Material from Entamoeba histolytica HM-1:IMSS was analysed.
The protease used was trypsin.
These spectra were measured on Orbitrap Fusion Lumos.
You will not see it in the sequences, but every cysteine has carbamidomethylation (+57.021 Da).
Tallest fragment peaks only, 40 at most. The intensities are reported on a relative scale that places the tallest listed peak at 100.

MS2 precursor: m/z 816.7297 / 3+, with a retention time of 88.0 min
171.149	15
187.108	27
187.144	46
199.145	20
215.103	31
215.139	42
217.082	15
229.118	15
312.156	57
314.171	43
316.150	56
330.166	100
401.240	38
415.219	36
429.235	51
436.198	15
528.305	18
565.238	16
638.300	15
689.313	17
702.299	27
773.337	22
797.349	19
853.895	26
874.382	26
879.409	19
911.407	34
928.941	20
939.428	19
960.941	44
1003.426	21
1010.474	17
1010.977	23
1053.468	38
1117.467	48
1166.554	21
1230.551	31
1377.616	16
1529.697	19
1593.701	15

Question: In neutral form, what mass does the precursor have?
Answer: 2447.167 Da, obtained as 3 × (m/z − 1.00728).

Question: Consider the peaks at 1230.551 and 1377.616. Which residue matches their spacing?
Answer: A gap of 147.065 fits phenylalanine (F), residue mass 147.068.

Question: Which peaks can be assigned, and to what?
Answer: 436.198 = y3 +NM[Oxidation]R | 565.238 = y4 +E | 702.299 = y5 +H | 773.337 = y6 +A | 874.382 = y7 +T | 1003.426 = y8 +E | 1117.467 = y9 +N | 1230.551 = y10 +L | 1377.616 = y11 +F | 689.313 = y11²⁺ | 1593.701 = y13 +TD | 797.349 = y13²⁺ | 853.895 = y14²⁺ +L | 911.407 = y15²⁺ +D | 960.941 = y16²⁺ +V | 1010.474 = y17²⁺ +V | 215.139 = b2 +IT | 330.166 = b3 +D | 429.235 = b4 +V | 528.305 = b5 +V | 638.300 = y5-CH4SO | 939.428 = y8-CH4SO | 1053.468 = y9-CH4SO | 1166.554 = y10-CH4SO | 1529.697 = y13-CH4SO | 879.409 = y15-CH4SO²⁺ | 928.941 = y16-CH4SO²⁺ | 312.156 = b3-H2O | 187.144 = a2 | 401.240 = a4 | 171.149 = VV-CO internal | 187.108 = DV-CO internal | 199.145 = VV internal | 215.103 = DV internal | 217.082 = TD internal | 229.118 = DL internal | 314.171 = DVV internal | 316.150 = TDV internal | 415.219 = TDVV internal | 1010.977 = y17²⁺+i

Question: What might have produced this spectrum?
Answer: ITDVVVDLTDFLNETAHENM[Oxidation]R, 0.99

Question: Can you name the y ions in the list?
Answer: y3, y4, y5, y6, y7, y8, y9, y10, y11, y13, y14, y15, y16 and y17.

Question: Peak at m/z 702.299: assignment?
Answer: m/z 702.299 is identified as y5, representing the last 5 residues (HENMR), charge 1+.